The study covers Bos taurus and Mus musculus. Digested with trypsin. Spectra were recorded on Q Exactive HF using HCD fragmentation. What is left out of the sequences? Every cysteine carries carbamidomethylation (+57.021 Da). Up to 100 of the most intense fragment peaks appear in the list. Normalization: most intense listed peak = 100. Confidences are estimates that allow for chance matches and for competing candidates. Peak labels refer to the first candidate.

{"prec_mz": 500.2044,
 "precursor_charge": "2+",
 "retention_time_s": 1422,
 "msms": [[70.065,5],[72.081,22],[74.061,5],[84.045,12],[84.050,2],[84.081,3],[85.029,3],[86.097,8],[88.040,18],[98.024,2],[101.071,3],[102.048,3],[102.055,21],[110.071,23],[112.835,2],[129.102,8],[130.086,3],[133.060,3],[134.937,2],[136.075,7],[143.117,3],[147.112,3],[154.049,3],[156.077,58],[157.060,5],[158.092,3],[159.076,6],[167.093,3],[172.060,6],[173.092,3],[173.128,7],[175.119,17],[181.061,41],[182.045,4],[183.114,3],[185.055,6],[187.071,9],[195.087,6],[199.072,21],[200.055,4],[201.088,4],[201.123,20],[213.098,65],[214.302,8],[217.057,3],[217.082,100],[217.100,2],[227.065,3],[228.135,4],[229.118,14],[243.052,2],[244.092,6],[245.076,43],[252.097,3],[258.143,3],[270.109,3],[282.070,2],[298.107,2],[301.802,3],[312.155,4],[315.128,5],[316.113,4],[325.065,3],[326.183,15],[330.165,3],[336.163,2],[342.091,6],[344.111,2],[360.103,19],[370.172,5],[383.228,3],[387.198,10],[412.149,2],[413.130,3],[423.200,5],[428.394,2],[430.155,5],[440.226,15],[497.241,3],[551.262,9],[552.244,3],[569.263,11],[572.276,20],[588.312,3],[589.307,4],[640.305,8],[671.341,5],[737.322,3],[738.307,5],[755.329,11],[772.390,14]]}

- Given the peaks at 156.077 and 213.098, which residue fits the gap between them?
  The gap equals 57.021 and corresponds to glycine (G), which has a residue mass of 57.021.

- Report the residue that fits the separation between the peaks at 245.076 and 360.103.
  A difference of 115.027 is observed; it matches aspartate (D), residue mass 115.027.

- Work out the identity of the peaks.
  m/z 84.045: E-H2O immonium
m/z 86.097: L/I immonium
m/z 88.040: a(1)
m/z 102.055: E immonium
m/z 110.071: H immonium
m/z 156.077: y(1)
m/z 159.076: internal DA-CO
m/z 173.092: internal AE-CO
m/z 187.071: internal DA
m/z 195.087: y(2)-H2O
m/z 201.088: internal AE
m/z 213.098: y(2)
m/z 217.082: a(2)
m/z 227.065: b(2)-H2O
m/z 228.135: internal NL
m/z 244.092: internal EN
m/z 245.076: b(2)
m/z 315.128: internal AEN
m/z 316.113: internal EDA
m/z 326.183: y(3)
m/z 342.091: b(3)-H2O
m/z 360.103: b(3)
m/z 413.130: b(4)-H2O
m/z 423.200: y(4)-NH3
m/z 430.155: internal DAEN
m/z 440.226: y(4)
m/z 551.262: y(5)-H2O
m/z 552.244: y(5)-NH3
m/z 569.263: y(5)
m/z 640.305: y(6)
m/z 737.322: y(7)-H2O
m/z 738.307: y(7)-NH3
m/z 755.329: y(7)

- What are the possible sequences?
  DEDAENLGH
Assignment confidence: 99%

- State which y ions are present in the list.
  y1, y2, y3, y4, y5, y6 and y7.